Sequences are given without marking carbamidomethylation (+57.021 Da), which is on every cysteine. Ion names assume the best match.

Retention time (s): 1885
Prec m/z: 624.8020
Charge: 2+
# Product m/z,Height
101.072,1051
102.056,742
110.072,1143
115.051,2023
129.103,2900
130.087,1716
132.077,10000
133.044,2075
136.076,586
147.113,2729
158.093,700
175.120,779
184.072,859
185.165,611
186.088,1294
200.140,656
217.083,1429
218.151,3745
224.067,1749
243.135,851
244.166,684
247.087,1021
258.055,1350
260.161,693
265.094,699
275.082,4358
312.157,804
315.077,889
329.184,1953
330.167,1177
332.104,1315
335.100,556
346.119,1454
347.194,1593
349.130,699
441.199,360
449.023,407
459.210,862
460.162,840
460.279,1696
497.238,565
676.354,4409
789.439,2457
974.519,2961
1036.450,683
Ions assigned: y1+ 147.113, y2+ 218.151, y3+ 347.194, y4+ 460.279, y6+ 676.354, y7+ 789.439, y9+ 974.519, b2+ 275.082, b3+ 332.104, b4+ 460.162, y1-H2O+ 129.103, y1-NH3+ 130.087, y2-H2O+ 200.140, y3-H2O+ 329.184, y3-NH3+ 330.167, b2-NH3+ 258.055, b3-NH3+ 315.077, a2+ 247.087, GQ-CO internal 158.093, GQ internal 186.088, SE internal 217.083, EI internal 243.135, CGQ internal 346.119, SEIE internal 459.210, Imm-Q 101.072, Imm-E 102.056, Imm-C(cam) 133.044
Leading candidate: NCGQISEIEAK (high, 99%)
PTMs: only the fixed ones
Elemental formula: C50H85N15O20S
Matched intensity: 67%
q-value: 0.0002

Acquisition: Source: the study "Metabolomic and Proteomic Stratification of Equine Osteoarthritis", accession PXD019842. Biological source: Equus caballus. Recorded for this sample: material: synovial fluid; extract: ProteoMiner depleted. Digestion: trypsin. The instrument was Q Exactive.